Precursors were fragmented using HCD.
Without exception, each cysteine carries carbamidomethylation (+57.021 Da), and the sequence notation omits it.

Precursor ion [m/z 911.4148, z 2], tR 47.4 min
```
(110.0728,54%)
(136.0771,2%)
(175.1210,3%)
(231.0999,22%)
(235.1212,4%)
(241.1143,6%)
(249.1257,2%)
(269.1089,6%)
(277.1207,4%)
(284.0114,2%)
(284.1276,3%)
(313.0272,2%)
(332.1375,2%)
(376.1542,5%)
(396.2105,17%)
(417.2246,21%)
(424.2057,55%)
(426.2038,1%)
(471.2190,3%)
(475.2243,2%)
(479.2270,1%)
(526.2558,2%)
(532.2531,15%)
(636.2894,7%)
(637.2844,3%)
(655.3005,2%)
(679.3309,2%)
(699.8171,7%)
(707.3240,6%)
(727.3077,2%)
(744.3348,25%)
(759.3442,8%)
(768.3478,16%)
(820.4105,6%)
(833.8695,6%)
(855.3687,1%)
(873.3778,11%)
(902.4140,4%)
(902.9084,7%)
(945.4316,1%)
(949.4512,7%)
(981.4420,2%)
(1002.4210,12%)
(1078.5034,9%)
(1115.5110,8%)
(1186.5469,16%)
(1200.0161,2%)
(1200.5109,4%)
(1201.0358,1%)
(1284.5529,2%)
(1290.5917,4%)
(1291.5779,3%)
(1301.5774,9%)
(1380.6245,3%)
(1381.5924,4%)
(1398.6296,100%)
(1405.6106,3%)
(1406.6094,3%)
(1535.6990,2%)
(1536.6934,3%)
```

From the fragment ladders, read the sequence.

Neutral mass 1820.815 Da (precursor m/z 911.4148, 2+).

The y-ion series, read from the C-terminus, with a start of 19.018 (water plus a proton):
y1 175.1210: +156.1032 = R
y3 417.2246: +242.1036 = a gap that could be N + Q
y4 532.2531: +115.0285 = D
y6 744.3348: +212.0817 = a gap that could be D + P
y7 873.3778: +129.0430 = E
y8 1002.4210: +129.0432 = E
y9 1115.5110: +113.0900 = L/I
y10 1186.5469: +71.0359 = A
y11 1301.5774: +115.0305 = D
y12 1398.6296: +97.0522 = P
y13 1535.6990: +137.0694 = H
Taking the last y ion from MH+ leaves 286.12 = a stretch of undetermined residues

b ions read from the N-terminal end; the starting point is a proton (1.007):
b(n) 424.2057: +423.1984 = a stretch of undetermined residues
b(n) 636.2894: +212.0837 = a gap that could be D + P
b(n) 707.3240: +71.0346 = A
b(n) 820.4105: +113.0865 = L/I
b(n) 949.4512: +129.0407 = E
b(n) 1078.5034: +129.0522 = E
b(n) 1290.5917: +212.0883 = a gap that could be D + P
b(n) 1405.6106: +115.0189 = D
From the end of the b ladder to the whole peptide (MH+, less water): 398.20 = a stretch of undetermined residues

Result: [gap 286.12]HPDALEE[gap 212.0883]D[gap 242.1036]R, incomplete where a mass is shown. L = Leu or Ile.

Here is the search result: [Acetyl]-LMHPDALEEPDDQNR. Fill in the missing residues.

[Acetyl]-LM accounts for the 286.12 gap (calc. 286.135).
PD accounts for the 212.0883 gap (calc. 212.080).
QN accounts for the 242.1036 gap (calc. 242.102).
The whole peptide comes to 1820.800 Da, against 1820.815 measured.

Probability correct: 99%
Fragment ions: 110.0728 [immonium H] | 175.1210 [y1] | 235.1212 [HP internal] | 241.1143 [MH-CO internal] | 269.1089 [MH internal] | 284.1276 [PDA internal] | 396.2105 [a3] | 417.2246 [y3] | 424.2057 [b3] | 526.2558 [PDALE internal] | 532.2531 [y4] | 636.2894 [b5] | 655.3005 [PDALEE internal] | 679.3309 [a6] | 699.8171 [y12++] | 707.3240 [b6] | 727.3077 [y6-NH3] | 744.3348 [y6] | 759.3442 [y13-H2O++] | 768.3478 [y13++] | 820.4105 [b7] | 833.8695 [y14++] | 855.3687 [y7-H2O] | 873.3778 [y7] | 902.4140 [prec-H2O++] | 902.9084 [prec-NH3++] | 949.4512 [b8] | 1002.4210 [y8] | 1078.5034 [b9] | 1115.5110 [y9] | 1186.5469 [y10] | 1284.5529 [y11-NH3] | 1290.5917 [b11] | 1301.5774 [y11] | 1380.6245 [y12-H2O] | 1381.5924 [y12-NH3] | 1398.6296 [y12] | 1405.6106 [b12] | 1406.6094 [b12 13C] | 1535.6990 [y13] | 1536.6934 [y13 13C]